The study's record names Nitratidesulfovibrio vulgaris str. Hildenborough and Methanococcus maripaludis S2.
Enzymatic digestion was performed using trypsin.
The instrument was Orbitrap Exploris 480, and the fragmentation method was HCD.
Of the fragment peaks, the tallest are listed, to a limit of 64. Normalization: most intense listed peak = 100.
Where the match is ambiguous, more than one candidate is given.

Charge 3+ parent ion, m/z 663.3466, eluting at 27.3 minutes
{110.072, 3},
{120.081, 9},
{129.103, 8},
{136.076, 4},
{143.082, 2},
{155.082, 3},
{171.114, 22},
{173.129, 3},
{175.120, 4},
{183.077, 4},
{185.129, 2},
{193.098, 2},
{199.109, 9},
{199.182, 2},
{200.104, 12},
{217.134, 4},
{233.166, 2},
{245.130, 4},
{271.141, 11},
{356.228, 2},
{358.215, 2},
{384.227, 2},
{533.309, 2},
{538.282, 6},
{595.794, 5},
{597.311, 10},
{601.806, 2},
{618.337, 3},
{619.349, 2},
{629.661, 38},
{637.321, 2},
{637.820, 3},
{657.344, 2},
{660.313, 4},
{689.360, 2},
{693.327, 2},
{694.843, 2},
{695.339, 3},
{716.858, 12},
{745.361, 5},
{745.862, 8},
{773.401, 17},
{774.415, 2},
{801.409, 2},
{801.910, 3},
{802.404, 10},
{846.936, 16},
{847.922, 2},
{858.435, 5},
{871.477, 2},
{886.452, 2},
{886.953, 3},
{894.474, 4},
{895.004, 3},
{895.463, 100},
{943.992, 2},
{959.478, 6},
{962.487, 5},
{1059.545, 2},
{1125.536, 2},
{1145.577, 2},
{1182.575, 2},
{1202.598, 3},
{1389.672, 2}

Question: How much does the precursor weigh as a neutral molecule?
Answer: Evaluating 3 × (m/z − 1.00728) gives 1987.018 Da.

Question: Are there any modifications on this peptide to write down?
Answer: No modifications to list.

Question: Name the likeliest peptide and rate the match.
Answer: TPPFLIEDRTEASENLR, very high

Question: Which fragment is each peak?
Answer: 895.463 (y15^2), 629.661 (y16^3), 171.114 (a2), 773.401 (y13^2), 846.936 (y14^2), 716.858 (y12^2), 597.311 (y15^3), 199.109 (b2), 120.081 (imm. F), 538.282 (y9^2), 595.794 (y10^2), 660.313 (y11^2), 175.120 (y1), 217.134 (int(PF-CO)), 245.130 (int(PF)), 886.953 (y15-NH3^2), 689.360 (y6), 657.344 (prec-H2O^3), 358.215 (int(PFL)), 943.992 (y16^2), 886.452 (y15-H2O^2)